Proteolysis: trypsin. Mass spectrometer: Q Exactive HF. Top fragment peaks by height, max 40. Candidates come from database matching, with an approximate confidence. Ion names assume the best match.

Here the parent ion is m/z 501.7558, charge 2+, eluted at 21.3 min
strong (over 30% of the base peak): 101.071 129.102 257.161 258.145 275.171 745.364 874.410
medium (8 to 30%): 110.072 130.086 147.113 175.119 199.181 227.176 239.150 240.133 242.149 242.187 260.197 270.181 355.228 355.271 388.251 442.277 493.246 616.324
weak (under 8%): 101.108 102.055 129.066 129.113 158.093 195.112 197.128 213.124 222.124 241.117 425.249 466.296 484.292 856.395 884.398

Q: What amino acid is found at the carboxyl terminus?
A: R, that is, arginine.

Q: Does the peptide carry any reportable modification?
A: Yes. On the peptide: propionamide on C4.

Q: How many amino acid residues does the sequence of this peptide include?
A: Peptide length = 8 residues.

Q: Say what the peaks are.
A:
* 175.119 = y1
* 442.277 = y4
* 616.324 = y5
* 745.364 = y6
* 874.410 = y7
* 258.145 = b2
* 158.093 = y1-NH3
* 257.161 = y2-NH3
* 425.249 = y4-NH3
* 856.395 = y7-H2O
* 240.133 = b2-H2O
* 241.117 = b2-NH3
* 101.108 = a1
* 493.246 = p-NH3 2+
* 102.055 = imm E
* 129.113 = imm R

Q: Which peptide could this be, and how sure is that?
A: KEEC(pam)PAVR (confidence 0.90)

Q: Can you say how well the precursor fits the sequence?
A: Using the theoretical m/z of 501.7555, one obtains an error of +0.6 ppm.

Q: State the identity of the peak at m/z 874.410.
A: The ion y7 gives the peak at m/z 874.410; it corresponds to the last 7 residues (EECPAVR), charge 1+.